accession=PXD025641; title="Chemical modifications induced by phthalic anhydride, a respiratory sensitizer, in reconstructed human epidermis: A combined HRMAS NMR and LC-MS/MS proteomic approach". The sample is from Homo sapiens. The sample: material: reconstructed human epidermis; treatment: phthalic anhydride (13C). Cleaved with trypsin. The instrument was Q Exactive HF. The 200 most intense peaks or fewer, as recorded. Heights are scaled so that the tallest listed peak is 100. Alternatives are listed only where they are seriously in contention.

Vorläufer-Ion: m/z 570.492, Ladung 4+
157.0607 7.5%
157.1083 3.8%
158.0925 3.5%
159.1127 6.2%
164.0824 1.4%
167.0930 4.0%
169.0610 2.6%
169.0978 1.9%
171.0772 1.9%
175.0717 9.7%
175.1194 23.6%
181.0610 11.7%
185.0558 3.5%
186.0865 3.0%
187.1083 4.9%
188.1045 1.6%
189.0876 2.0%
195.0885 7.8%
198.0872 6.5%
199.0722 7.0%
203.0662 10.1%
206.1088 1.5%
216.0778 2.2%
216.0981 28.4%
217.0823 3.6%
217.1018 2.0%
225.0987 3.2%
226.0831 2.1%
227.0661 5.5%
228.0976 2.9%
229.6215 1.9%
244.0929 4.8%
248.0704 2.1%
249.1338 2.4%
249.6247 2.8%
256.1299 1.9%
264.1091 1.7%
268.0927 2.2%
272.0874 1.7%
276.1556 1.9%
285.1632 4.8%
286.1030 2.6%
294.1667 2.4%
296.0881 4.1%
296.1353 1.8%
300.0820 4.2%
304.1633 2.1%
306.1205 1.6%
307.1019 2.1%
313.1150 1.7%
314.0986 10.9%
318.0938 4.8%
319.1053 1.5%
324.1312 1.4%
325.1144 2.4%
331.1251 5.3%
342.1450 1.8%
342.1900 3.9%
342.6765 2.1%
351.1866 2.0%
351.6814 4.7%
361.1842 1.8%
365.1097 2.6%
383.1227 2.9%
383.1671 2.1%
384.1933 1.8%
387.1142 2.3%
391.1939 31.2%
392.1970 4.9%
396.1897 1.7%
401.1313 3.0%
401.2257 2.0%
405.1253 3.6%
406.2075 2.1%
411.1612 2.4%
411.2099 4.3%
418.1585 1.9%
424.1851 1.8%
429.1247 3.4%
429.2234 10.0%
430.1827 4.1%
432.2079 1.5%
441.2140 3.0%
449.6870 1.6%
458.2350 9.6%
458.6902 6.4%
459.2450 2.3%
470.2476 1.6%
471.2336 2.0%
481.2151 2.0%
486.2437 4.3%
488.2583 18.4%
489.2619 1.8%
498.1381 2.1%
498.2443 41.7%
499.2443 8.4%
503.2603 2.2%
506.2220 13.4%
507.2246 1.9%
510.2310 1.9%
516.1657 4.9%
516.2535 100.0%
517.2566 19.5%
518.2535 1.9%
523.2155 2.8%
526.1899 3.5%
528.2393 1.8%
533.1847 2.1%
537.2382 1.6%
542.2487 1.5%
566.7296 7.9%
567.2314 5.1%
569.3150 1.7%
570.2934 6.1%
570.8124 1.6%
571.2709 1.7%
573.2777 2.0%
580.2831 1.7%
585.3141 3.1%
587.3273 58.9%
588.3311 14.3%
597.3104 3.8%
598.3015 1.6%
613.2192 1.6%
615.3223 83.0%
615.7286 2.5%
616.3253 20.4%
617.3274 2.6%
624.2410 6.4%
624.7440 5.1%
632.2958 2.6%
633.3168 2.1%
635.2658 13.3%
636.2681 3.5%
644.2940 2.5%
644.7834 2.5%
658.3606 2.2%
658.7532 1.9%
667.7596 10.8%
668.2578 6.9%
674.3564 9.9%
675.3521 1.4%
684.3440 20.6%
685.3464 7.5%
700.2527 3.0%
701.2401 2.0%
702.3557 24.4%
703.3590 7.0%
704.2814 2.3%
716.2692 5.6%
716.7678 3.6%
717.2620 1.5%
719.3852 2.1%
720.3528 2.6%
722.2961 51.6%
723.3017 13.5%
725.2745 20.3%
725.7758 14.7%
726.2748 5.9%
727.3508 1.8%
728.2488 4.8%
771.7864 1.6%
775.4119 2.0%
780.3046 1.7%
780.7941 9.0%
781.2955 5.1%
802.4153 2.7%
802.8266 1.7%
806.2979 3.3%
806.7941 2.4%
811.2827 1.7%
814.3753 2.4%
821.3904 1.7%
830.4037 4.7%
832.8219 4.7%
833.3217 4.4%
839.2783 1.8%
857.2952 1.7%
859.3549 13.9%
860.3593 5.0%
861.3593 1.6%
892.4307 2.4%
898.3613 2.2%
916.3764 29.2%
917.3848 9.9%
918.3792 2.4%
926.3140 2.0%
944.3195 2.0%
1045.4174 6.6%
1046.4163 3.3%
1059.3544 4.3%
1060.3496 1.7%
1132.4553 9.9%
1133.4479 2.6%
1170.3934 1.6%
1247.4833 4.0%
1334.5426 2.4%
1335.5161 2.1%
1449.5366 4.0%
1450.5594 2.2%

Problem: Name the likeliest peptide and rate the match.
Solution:
  RQGSSVSQDSDSEGHSEDSER (confident)

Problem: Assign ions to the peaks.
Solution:
175.1194  y1
304.1633  y2
391.1939  y3
506.2220  y4
635.2658  y5
722.2961  y6
859.3549  y7
430.1827  y7^2+
916.3764  y8
458.6902  y8^2+
1045.4174  y9
523.2155  y9^2+
1132.4553  y10
566.7296  y10^2+
1247.4833  y11
624.2410  y11^2+
667.7596  y12^2+
1449.5366  y13
725.2745  y13^2+
832.8219  y15^2+
285.1632  b2
342.1900  b3
429.2234  b4
516.2535  b5
615.3223  b6
702.3557  b7
351.6814  b7^2+
830.4037  b8
157.1083  y1-18
158.0925  y1-17
704.2814  y6-18
898.3613  y8-18
449.6870  y8-18^2+
615.7286  y11-17^2+
658.7532  y12-18^2+
716.2692  y13-18^2+
780.3046  y14-18^2+
780.7941  y14-17^2+
411.2099  b4-18
206.1088  b4-18^2+
498.2443  b5-18
249.6247  b5-18^2+
597.3104  b6-18
598.3015  b6-17
684.3440  b7-18
342.6765  b7-18^2+
401.2257  a4
488.2583  a5
587.3273  a6
674.3564  a7
802.4153  a8
157.0607  int. SS-18
159.1127  int. SV-28
167.0930  int. GH-28
169.0978  int. SV-18
175.0717  int. SS
185.0558  int. DS-18
186.0865  int. QG
187.1083  int. SV
188.1045  int. SQ-28
189.0876  int. SE-28
195.0885  int. GH
198.0872  int. SQ-18
199.0722  int. SE-18
203.0662  int. DS
216.0981  int. SQ
217.0823  int. SE
225.0987  int. HS
244.0929  int. QD
300.0820  int. DSD-18
306.1205  int. EGH-18
313.1150  int. SQD-18
318.0938  int. DSD
324.1312  int. EGH
331.1251  int. SQD
405.1253  int. DSDS
411.1612  int. SEGH
418.1585  int. SQDS
217.1018  int. SQ isotope
392.1970  y3 isotope
489.2619  a5 isotope
499.2443  b5-18 isotope
507.2246  y4 isotope
517.2566  b5 isotope
567.2314  y10^2+ isotope
588.3311  a6 isotope
616.3253  b6 isotope
617.3274  b6 2nd isotope
624.7440  y11^2+ isotope
636.2681  y5 isotope
668.2578  y12^2+ isotope
685.3464  b7-18 isotope
703.3590  b7 isotope
716.7678  y13-18^2+ isotope
723.3017  y6 isotope
725.7758  y13^2+ isotope
726.2748  y13^2+ 2nd isotope
781.2955  y14-17^2+ isotope
833.3217  y15^2+ isotope
860.3593  y7 isotope
861.3593  y7 2nd isotope
917.3848  y8 isotope
1046.4163  y9 isotope

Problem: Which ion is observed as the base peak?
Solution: At m/z 516.2535 the ion is b5, which denotes the first 5 residues (RQGSS), charge 1+.

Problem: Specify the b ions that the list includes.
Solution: b2, b3, b4, b5, b6, b7 and b8.